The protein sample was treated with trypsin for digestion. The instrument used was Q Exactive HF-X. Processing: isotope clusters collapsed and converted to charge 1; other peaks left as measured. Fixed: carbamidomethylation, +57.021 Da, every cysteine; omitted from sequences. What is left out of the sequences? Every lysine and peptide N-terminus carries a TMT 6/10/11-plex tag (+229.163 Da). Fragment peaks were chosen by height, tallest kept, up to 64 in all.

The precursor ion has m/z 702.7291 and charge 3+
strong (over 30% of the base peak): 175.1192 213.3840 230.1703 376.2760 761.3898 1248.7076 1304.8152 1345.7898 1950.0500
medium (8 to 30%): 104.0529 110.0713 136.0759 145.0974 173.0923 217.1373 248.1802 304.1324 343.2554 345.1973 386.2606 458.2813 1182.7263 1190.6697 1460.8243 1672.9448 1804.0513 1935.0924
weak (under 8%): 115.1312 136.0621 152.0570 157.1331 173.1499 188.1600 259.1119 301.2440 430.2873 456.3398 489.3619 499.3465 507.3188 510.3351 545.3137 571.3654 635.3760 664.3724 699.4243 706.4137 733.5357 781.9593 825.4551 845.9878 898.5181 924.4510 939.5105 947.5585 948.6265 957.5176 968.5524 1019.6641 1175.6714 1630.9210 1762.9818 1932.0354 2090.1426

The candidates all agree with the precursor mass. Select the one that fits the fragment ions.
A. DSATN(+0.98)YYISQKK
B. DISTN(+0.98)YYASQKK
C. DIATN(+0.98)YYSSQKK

B. For the b and y ions, the match counts are 4 for A, 13 for B and 5 for C.

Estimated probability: 99%
Annotated peaks: y1 (376.2760) | y2 (733.5357) | y4 (948.6265) | y5 (1019.6641) | y5(2+) (510.3351) | y6 (1182.7263) | y7 (1345.7898) | y8 (1460.8243) | b1 (345.1973) | b2 (458.2813) | b3 (545.3137) | b5 (761.3898) | b6 (924.4510) | a2 (430.2873) | immonium Y (136.0759) | tag ion (230.1703)